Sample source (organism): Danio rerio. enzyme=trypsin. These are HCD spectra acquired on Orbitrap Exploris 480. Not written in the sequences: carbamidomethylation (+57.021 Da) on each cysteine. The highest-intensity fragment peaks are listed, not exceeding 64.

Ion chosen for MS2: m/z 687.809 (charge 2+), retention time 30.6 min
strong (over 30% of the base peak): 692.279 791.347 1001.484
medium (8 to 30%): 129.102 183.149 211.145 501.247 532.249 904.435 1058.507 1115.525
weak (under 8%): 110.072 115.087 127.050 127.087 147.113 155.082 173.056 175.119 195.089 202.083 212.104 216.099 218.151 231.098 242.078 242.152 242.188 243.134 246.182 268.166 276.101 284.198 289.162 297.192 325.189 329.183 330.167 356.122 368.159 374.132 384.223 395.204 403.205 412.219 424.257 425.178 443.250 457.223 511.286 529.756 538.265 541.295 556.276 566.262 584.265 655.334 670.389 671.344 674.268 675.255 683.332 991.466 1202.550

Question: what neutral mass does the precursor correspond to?
The calculation (m/z − 1.00728) × 2 returns 1373.603 Da.

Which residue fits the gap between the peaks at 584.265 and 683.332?
Delta = 99.067; match: valine (V) (residue mass 99.068).

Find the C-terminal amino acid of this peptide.
Arginine (R).

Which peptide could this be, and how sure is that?
GDSGGPLVCENNR, probability 0.99

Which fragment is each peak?
y1 at 175.119 | y2 at 289.162 | y3 at 403.205 | y4 at 532.249 | y5 at 692.279 | y6 at 791.347 | y7 at 904.435 | y8 at 1001.484 | y8(2+) at 501.247 | y9 at 1058.507 | y9(2+) at 529.756 | y10 at 1115.525 | y11 at 1202.550 | b2 at 173.056 | b5 at 374.132 | b7 at 584.265 | b8 at 683.332 | y5-18 at 674.268 | y5-17 at 675.255 | b3-18 at 242.078 | b5-18 at 356.122 | b7-18 at 566.262 | a7 at 556.276 | int GP-28 at 127.087 | int GP at 155.082 | int PL-28 at 183.149 | int SGG at 202.083 | int PL at 211.145 | int GGP at 212.104 | int GPL at 268.166 | int GGPL at 325.189